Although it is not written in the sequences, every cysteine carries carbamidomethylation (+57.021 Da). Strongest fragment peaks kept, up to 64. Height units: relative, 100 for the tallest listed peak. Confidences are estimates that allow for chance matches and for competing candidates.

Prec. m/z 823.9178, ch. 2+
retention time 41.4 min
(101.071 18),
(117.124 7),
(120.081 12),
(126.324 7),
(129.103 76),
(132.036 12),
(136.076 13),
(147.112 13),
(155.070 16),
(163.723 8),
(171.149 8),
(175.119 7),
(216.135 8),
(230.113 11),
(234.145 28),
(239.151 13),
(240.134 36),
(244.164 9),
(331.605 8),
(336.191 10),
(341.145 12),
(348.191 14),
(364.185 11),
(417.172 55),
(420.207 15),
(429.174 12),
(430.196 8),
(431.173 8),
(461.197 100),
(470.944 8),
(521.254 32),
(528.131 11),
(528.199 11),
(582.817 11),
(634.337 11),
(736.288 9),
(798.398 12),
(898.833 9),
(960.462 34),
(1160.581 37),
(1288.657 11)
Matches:
1. ETQKSIYYITGESK | 0.99
Mods: none
Theoretical neutral mass: 1645.8199 Da
Precursor error: +0.7 ppm
Cleavages seen: 7 of 13
From protein: Heat shock protein HSP 90-beta (HSP90AB1, P08238)
Order taken from the database: E1-K4, S5-I6, G11-E12
Labelled peaks:
m/z 129.103: y(1)-H2O
m/z 1160.581: y(10)
m/z 960.462: y(8)
m/z 521.254: y(5)
m/z 234.145: y(2)
m/z 101.071: immonium Q
m/z 420.207: y(4)
m/z 147.112: y(1)
m/z 136.076: immonium Y
m/z 341.145: b(3)-H2O
m/z 634.337: y(6)
m/z 364.185: int SIY
m/z 216.135: y(2)-H2O

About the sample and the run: Sample: Homo sapiens. Digestion of the proteins employed trypsin. Fragmentation used: HCD.